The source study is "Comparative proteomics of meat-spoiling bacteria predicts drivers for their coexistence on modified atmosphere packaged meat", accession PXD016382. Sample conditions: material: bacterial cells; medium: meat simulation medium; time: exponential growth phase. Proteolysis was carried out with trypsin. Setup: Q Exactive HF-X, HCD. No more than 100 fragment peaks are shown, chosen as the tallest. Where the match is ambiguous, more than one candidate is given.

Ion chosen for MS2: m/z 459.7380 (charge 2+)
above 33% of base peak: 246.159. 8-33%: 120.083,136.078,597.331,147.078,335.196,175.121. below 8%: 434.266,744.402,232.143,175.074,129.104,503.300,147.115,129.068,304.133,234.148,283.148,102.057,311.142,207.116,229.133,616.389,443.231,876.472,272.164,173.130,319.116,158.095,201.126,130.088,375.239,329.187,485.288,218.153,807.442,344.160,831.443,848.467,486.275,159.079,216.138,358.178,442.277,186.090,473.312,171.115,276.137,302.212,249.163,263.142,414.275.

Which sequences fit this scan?
1. SSFYVTSK: 99%

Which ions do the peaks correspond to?
120.083  imm(F)
129.104  y1-H2O
130.088  y1-NH3
136.078  imm(Y)
147.078  a2
147.115  y1
175.074  b2
216.138  y2-H2O
234.148  y2
304.133  b3-H2O
335.196  y3
434.266  y4
597.331  y5
744.402  y6
831.443  y7

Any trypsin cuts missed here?
The peptide contains none.